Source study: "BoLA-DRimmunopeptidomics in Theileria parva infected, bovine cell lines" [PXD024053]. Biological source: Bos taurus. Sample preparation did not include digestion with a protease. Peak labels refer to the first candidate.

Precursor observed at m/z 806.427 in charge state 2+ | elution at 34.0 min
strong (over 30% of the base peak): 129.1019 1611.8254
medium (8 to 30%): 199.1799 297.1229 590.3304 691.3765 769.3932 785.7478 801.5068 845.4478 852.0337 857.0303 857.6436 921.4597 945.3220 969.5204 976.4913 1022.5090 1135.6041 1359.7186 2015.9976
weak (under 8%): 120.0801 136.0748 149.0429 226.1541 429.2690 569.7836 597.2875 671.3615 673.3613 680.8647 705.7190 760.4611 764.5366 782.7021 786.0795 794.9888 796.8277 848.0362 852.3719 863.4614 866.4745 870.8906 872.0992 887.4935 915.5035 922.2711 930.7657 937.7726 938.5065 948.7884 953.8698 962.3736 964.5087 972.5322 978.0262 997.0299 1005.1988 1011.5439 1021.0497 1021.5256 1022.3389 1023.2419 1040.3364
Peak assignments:
mz,ion
597.2875,y5
921.4597,y8 +PVQ
1022.5090,y9 +T
1135.6041,y10 +I
590.3304,b5
691.3765,b6 +T
887.4935,b8 +PV
1359.7186,b12
680.8647,y12-NH3^2
673.3613,b6-H2O
671.3615,b12-H2O^2
1611.8254,p
120.0801,imm. F
136.0748,imm. Y
Sequences that fit:
1. FSNKITPVQSKEAY (0.90)
Modifications: none
Cleavages seen: 6 of 13
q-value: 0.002
Residues whose order the peaks leave open: F1-K4, P7-V8, S10-E12, A13-Y14